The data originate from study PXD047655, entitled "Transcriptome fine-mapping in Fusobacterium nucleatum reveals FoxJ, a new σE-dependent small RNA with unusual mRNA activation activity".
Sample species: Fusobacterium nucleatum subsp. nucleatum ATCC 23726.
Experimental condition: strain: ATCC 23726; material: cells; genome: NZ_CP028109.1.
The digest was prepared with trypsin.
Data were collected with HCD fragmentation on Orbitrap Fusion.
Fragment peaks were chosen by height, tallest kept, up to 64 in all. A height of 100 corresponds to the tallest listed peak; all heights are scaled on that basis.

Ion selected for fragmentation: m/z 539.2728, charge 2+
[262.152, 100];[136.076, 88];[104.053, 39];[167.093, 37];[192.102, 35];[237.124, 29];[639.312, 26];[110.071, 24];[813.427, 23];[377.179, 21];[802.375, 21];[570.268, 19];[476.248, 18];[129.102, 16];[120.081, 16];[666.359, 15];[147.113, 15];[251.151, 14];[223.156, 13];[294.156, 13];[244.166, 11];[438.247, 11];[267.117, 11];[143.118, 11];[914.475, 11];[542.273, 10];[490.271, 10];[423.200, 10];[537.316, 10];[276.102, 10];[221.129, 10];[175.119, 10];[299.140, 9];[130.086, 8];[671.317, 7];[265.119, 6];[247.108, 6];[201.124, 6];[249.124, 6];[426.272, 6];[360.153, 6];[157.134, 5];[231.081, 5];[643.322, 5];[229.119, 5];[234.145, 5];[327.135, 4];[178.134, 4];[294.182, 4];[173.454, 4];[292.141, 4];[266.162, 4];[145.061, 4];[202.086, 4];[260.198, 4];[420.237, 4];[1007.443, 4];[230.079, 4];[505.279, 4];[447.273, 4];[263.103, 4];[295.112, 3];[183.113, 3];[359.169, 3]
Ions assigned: 110.071 (immonium H), 120.081 (immonium F), 129.102 (y1-H2O), 130.086 (y1-NH3), 136.076 (immonium Y), 147.113 (y1), 237.124 (a2), 244.166 (y2), 247.108 (b2-H2O), 265.119 (b2), 420.237 (y3-H2O), 423.200 (EVH(+57.02) internal), 438.247 (y3), 537.316 (y4), 570.268 (FEVH(+57.02) internal), 666.359 (y5), 813.427 (y6), 914.475 (y7)
Match: YTFEVH(+57.02)PK
Reliability: 90%
Modifications: carbamidomethylation on H6
Intensity explained: 37%
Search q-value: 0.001
Organism: Fusobacterium nucleatum
Measured neutral mass: 1076.531 Da
Order not fixed by the main ion series: none